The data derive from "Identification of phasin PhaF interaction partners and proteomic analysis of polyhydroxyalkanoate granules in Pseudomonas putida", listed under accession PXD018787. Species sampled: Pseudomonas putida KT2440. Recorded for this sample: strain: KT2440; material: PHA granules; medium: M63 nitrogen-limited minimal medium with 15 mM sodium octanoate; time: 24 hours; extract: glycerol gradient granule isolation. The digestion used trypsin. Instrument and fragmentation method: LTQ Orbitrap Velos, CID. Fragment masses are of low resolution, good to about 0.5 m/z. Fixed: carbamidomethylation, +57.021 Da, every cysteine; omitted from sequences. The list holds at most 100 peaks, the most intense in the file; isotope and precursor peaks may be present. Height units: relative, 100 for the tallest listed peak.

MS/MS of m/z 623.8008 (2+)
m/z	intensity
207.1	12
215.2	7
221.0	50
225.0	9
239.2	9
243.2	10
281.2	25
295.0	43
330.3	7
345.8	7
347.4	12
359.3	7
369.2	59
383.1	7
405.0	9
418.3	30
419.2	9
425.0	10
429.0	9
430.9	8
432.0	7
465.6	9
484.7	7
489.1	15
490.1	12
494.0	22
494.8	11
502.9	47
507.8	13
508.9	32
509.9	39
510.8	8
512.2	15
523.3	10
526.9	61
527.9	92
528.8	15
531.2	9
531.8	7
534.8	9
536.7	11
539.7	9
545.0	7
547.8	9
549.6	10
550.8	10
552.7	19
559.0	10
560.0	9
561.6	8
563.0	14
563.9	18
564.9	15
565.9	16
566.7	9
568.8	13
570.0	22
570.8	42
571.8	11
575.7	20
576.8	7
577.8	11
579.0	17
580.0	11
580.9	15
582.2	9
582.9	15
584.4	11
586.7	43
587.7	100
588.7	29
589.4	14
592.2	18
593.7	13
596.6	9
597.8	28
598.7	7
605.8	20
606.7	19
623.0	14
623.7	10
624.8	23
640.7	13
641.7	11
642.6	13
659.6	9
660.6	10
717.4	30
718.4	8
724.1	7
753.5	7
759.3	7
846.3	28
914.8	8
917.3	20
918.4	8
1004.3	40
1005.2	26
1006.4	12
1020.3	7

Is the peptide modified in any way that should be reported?
No, none.

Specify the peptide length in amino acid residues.
Length: 12 residues.

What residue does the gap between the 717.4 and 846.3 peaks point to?
Gap of 128.9 observed, consistent with residue mass 129.0 for glutamate (E).

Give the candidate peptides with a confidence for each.
1. LESAENNAATAR | 0.99

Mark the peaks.
m/z 225.0: b2-H2O
m/z 243.2: b2
m/z 359.3: y7++
m/z 383.1: b4-H2O
m/z 418.3: y4
m/z 419.2: y4 isotope
m/z 489.1: y5
m/z 502.9: y10++
m/z 717.4: y7
m/z 718.4: y7 isotope
m/z 846.3: y8
m/z 917.3: y9
m/z 918.4: y9 isotope
m/z 1004.3: y10
m/z 1005.2: y10 isotope

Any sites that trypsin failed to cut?
None.